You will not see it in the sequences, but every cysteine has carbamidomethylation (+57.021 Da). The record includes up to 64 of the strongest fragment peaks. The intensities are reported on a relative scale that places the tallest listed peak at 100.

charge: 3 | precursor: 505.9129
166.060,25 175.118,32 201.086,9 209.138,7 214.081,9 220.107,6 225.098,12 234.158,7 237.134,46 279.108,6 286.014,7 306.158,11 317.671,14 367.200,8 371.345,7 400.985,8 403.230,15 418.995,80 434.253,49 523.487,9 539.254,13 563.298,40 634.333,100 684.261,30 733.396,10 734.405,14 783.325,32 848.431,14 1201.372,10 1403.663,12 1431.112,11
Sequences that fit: {"VHSGSAEDVAEMRK": "99%"}
Explained intensity: 56%
Source protein: Latexin (LXN, B5X2I6)
Position in protein: 96-109
Order not fixed by the main ion series: V1-H2, S3-A6, M12-K14
Marked peaks: 201.086 (internal-AE); 209.138 (a2); 225.098 (internal-HS); 237.134 (b2); 306.158 (b3-H2O); 317.671 (y5++); 367.200 (y6++); 434.253 (y3); 539.254 (b6); 563.298 (y4); 634.333 (y5); 733.396 (y6); 783.325 (b8); 848.431 (y7)

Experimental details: Origin (species): Salmo salar. Sample details: material: blood plasma. Protease for the digest: trypsin. Measured on Q Exactive.